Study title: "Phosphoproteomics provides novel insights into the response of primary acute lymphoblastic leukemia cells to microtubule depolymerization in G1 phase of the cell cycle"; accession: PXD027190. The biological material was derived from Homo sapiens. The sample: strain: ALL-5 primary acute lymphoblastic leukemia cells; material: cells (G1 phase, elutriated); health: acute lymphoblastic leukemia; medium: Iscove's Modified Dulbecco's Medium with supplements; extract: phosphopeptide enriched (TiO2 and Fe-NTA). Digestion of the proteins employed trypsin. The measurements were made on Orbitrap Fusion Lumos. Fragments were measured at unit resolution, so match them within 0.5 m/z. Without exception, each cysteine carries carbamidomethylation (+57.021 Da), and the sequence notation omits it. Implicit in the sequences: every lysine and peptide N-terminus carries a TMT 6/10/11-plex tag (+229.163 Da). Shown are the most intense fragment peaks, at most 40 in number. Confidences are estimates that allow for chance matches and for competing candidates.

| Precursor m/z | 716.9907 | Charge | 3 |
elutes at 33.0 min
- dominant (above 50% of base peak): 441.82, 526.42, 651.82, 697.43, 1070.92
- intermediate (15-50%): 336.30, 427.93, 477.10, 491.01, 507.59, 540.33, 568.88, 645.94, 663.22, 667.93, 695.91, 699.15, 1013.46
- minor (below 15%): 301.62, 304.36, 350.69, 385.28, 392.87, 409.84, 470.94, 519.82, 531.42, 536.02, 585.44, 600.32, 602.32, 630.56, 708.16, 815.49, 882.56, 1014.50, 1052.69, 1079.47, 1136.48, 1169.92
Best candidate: RM[+15.9949]S[+79.9663]S[+79.9663]LVGPTQSFFMR (secure, 99%)
Monoisotopic mass: 2147.9501 Da | Precursor error: +0.1 ppm | Backbone bonds with an ion: 6 of 14 | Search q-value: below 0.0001 | Source protein: B-lymphocyte antigen CD20 (MS4A1, P11836) | Organism: Homo sapiens
What each peak is: b3-98(2+) (301.62), b3(2+) (350.69), b4-98(2+) (385.28), b5-98(2+) (441.82), b5(2+) (491.01), y8(2+) (507.59), b7-98(2+) (519.82), y9(2+) (536.02), b6(2+) (540.33), y10(2+) (585.44), y4 (600.32), b3-98 (602.32), b9(2+) (667.93), y6 (815.49), y8 (1013.46), y8 13C (1014.50), y9-18 (1052.69), y9 (1070.92), b6 (1079.47), b7 (1136.48), y10 (1169.92)